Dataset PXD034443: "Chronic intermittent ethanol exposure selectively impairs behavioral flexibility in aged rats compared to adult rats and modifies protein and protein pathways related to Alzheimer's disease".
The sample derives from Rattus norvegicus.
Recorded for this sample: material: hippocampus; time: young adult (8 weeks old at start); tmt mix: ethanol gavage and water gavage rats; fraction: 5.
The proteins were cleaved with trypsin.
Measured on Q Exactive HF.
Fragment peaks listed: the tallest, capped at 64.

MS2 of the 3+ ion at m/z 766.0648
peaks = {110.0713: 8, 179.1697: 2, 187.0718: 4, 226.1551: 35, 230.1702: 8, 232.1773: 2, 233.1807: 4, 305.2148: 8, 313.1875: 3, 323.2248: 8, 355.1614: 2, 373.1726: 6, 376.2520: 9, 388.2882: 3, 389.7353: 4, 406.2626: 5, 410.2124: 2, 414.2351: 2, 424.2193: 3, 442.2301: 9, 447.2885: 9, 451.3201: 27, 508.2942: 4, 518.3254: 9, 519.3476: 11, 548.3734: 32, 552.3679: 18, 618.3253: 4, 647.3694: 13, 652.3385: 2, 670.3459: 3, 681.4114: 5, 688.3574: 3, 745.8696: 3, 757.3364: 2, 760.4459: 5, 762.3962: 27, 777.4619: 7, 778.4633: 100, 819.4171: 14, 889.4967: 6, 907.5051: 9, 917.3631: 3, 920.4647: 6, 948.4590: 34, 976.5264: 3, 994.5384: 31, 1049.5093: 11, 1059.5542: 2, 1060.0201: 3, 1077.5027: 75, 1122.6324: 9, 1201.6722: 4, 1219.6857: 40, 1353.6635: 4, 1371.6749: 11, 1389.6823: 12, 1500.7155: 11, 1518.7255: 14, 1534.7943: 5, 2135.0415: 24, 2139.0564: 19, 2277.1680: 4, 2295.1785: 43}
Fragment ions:
mz,ion
451.3201,y1 +K(tmtpro)
552.3679,y2 +T
681.4114,y3 +E
778.4633,y4 +P
389.7353,y4^2
907.5051,y5 +E
994.5384,y6 +S
1389.6823,b11
1518.7255,b12 +E
760.4459,y4-18
889.4967,y5-18
976.5264,y6-18
1371.6749,b11-18
1500.7155,b12-18
305.2148,cleaved tag
Peptide matches: {"AAAEDGEEPK(tmtpro)SEPETK(tmtpro)": "highly likely"}
PTMs: a TMTpro tag on K10 and a TMTpro tag on K16; Formula: C85[13C]14H160N20[15N]4O37; Calculated mass: 2295.1727 Da; Precursor mass error: -0.1 ppm; Explained intensity: 33%; Bond coverage: 6 of 15; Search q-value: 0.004; Protein: DNA repair nuclease/redox regulator APEX1 (Apex1, P43138); Protein positions: 8-23; Protein's organism: Rattus norvegicus; Order taken from the database: A1-K10